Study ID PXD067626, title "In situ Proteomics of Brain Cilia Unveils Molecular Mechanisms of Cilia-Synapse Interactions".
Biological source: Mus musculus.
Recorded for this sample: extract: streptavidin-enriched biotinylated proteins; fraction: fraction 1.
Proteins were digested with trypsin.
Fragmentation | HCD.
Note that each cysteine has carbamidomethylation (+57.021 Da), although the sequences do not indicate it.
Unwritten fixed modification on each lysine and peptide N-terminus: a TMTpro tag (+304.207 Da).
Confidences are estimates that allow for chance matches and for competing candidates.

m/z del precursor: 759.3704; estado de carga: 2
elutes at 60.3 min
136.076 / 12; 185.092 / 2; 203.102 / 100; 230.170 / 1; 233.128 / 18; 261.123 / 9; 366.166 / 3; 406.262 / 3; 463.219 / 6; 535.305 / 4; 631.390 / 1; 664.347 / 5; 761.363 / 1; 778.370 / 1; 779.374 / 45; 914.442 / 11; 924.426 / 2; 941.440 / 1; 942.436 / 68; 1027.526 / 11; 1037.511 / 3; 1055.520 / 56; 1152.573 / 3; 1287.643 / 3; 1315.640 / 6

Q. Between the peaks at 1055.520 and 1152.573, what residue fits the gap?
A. Observed 97.053, residue mass 97.053, matched to proline (P).

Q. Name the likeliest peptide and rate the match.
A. TEEDYIPYPS 0.99

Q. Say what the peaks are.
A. immonium Y at 136.076 | y2-H2O at 185.092 | y2 at 203.102 | internal PY-CO at 233.128 | internal PY at 261.123 | y3 at 366.166 | b1 at 406.262 | y4 at 463.219 | b2 at 535.305 | b3 at 664.347 | b4-H2O at 761.363 | b4 at 779.374 | a5 at 914.442 | b5-H2O at 924.426 | b5 at 942.436 | a6 at 1027.526 | b6-H2O at 1037.511 | b6 at 1055.520 | b7 at 1152.573 | a8 at 1287.643 | b8 at 1315.640